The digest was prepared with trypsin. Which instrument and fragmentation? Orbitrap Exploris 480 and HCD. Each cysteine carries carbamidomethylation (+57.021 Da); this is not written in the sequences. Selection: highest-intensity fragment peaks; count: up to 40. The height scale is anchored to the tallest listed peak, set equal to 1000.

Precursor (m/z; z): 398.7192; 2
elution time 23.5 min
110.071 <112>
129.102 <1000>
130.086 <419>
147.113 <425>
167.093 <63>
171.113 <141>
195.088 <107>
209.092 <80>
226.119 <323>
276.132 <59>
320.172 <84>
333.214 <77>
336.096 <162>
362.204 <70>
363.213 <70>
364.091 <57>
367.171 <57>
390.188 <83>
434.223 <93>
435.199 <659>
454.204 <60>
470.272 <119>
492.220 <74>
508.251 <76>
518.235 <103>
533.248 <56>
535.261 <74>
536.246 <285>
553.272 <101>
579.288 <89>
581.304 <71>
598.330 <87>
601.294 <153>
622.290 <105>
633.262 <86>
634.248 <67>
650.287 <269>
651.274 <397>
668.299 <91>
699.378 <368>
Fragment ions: 147.113 [y1]; 333.214 [y3]; 470.272 [y4]; 598.330 [y5]; 699.378 [y6]; 276.132 [b5^2]; 129.102 [y1-H2O]; 130.086 [y1-NH3]; 581.304 [y5-NH3]; 533.248 [b5-H2O]; 171.113 [a2]; 367.171 [TQH internal]; 454.204 [TQHS internal]; 110.071 [immonium H]
Sequence: PTQHSVK, probability 99%
Modifications: none
Chemical formula: C34H57N11O11
Mass error: -0.1 ppm
Intensity explained: 44%
Bond coverage: 6 of 6
From protein: CTP synthase (pyrG, A0A857DP54)
Protein positions: 191-197
Species: Dehalobacter restrictus
Residues the ladder does not order: none